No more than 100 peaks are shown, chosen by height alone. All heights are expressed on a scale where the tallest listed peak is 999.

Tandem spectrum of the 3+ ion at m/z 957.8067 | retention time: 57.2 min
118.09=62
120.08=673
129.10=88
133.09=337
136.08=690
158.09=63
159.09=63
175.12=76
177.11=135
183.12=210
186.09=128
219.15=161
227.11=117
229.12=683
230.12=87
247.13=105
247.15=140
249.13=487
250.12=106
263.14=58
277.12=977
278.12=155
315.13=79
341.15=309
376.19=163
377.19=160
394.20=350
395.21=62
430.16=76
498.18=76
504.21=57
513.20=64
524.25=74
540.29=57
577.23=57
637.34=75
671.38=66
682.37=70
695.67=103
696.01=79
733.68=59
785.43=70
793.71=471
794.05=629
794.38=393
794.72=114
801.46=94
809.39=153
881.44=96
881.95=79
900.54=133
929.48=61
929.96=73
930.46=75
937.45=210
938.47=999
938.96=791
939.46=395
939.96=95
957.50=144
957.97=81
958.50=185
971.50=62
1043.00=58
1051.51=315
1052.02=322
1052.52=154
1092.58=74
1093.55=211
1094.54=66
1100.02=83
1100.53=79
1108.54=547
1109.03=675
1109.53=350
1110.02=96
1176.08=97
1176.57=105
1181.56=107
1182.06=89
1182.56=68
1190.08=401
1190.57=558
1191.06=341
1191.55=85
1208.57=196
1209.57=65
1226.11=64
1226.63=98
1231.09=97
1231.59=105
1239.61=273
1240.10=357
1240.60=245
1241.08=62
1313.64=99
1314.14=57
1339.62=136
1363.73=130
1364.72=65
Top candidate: KTQAELNWLAAHPGEDNPENYVFEV [almost certain, 99%]
Mods: none
Formula: C129H187N33O42
Theoretical neutral mass: 2870.3511 Da
Explained intensity: 70%
Backbone bonds with an ion: 12 of 24
Stretches of unproven order: K1-L6, L9-H12, P13-D16, P18-E19
Peak assignments: y1 at 118.09, Imm-F at 120.08, Imm-Y at 136.08, Imm-W at 159.09, VF-CO internal at 219.15, PE internal at 227.11, y2-H2O at 229.12, y2-H2O isotope at 230.12, y2 at 247.13, VF internal at 247.15, FE-CO internal at 249.13, YV internal at 263.14, FE internal at 277.12, FE internal isotope at 278.12, NPE internal at 341.15, y3-H2O at 376.19, NYV internal at 377.19, y3 at 394.20, y3 isotope at 395.21, PENY internal at 504.21, PGEDN internal at 513.20, b5-H2O at 540.29, b6 at 671.38, b12 2+ at 682.37, b7 at 785.43, b16 2+ at 881.44, b16 2+ isotope at 881.95, b17-NH3 2+ at 929.96, b17-NH3 2+ isotope at 930.46, b17 2+ at 938.47, b17 2+ isotope at 938.96, b17 2+ 2nd isotope at 939.46, b17 2+ 3rd isotope at 939.96, b8 at 971.50, b19-NH3 2+ at 1043.00, b19 2+ at 1051.51, b19 2+ isotope at 1052.02, b19 2+ 2nd isotope at 1052.52, b20-NH3 2+ at 1100.02, b20-NH3 2+ isotope at 1100.53, b20 2+ at 1108.54, b20 2+ isotope at 1109.03, b20 2+ 2nd isotope at 1109.53, b20 2+ 3rd isotope at 1110.02, b21-NH3 2+ at 1181.56, b21-NH3 2+ isotope at 1182.06, b21-NH3 2+ 2nd isotope at 1182.56, b21 2+ at 1190.08, b21 2+ isotope at 1190.57, b21 2+ 2nd isotope at 1191.06, b22-NH3 2+ at 1231.09, b22-NH3 2+ isotope at 1231.59, b22 2+ at 1239.61, b22 2+ isotope at 1240.10, b22 2+ 2nd isotope at 1240.60, b12 at 1363.73, b12 isotope at 1364.72
Probably mixed in: NAEDFMDGVQGDLFSDR (2+), giving y1 at 175.12, b2 at 186.09, b3 at 315.13, y4 at 524.25, b5 at 577.23, y5 at 637.34, y7 at 809.39, y8 at 937.45, y11 at 1208.57, y12 at 1339.62

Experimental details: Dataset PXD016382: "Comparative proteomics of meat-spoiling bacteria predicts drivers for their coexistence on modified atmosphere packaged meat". Experimental condition: material: bacterial cells; medium: meat simulation medium; time: exponential growth phase. Proteins were subjected to digestion with trypsin. Tandem mass spectra were obtained on Q Exactive HF-X by means of HCD fragmentation.